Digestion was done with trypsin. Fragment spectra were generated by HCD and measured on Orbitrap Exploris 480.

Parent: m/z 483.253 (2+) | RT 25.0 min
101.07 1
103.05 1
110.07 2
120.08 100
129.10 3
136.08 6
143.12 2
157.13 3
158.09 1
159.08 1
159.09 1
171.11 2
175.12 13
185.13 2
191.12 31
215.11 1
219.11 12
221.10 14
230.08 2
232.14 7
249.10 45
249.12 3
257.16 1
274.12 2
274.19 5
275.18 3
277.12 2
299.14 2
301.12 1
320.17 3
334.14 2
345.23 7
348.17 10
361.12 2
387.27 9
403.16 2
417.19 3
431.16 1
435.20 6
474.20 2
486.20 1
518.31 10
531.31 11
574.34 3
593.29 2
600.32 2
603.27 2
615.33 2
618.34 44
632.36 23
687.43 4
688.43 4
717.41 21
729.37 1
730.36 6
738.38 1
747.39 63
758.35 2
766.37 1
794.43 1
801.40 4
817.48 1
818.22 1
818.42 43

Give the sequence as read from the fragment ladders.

The precursor at m/z 483.253 with charge 2+ has a neutral mass of 964.491 Da.

y series, C-terminal end first, starting from the mass of water plus a proton (19.018):
y1 175.12: +156.10 = R
y2 274.19: +99.07 = V
y3 387.27: +113.08 = L/I
y4 518.31: +131.04 = M
y5 632.36: +114.05 = N
y6 747.39: +115.03 = D
y7 818.42: +71.03 = A
The gap from the last y ion to the whole peptide (MH+) is 147.08, which corresponds to F

b ladder (N-terminus first), start = proton (1.007):
b2 219.11: +218.10 = a gap that fits A + F (order open)
b3 334.14: +115.03 = D

Peptide match FADNMLVR; calc. mass 964.480 Da. The ladders do not distinguish L from I.

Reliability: 0.99
Peak labels:
  120.08 imm(F)
  747.39 y6
  818.42 y7
  191.12 a2
  632.36 y5
  175.12 y1
  219.11 b2
  518.31 y4
  387.27 y3
  730.36 y6-17
  274.19 y2
  801.40 y7-17
  615.33 y5-17
  361.12 internal DNM
  334.14 b3
  230.08 internal DN
  729.37 y6-18
  257.16 y2-17
  431.16 b4-17
  301.12 internal ADN
  158.09 y1-17